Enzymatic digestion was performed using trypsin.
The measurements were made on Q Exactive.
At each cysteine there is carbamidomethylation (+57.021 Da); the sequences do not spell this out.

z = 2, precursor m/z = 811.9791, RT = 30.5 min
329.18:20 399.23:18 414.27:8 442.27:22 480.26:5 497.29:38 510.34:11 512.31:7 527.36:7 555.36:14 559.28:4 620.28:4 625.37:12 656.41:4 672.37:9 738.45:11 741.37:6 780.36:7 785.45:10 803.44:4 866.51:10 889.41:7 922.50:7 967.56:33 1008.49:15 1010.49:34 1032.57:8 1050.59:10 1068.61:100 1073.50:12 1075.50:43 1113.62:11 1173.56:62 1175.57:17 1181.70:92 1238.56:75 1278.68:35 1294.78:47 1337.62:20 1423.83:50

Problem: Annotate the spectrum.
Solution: 510.34 [y4]; 625.37 [y5]; 738.45 [y6]; 866.51 [y7]; 967.56 [y8]; 1068.61 [y9]; 1181.70 [y10]; 1294.78 [y11]; 1423.83 [y12]; 329.18 [b3]; 442.27 [b4]; 555.36 [b5]; 656.41 [b6]; 1113.62 [b10]; 414.27 [a4]; 527.36 [a5]

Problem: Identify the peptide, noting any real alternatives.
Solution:
1) AKEIITTQIDILHK (0.99)

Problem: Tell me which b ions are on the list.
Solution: b3, b4, b5, b6 and b10.

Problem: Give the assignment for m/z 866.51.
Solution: The signal at m/z 866.51 is annotated y7: the last 7 residues (QIDILHK), charge 1+.

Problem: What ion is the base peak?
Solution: Identity of m/z 1068.61: y9 - the last 9 residues (TTQIDILHK), charge 1+.

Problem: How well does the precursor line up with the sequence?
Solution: The calculated m/z equals 811.9774; accordingly, the error equals +2.1 ppm.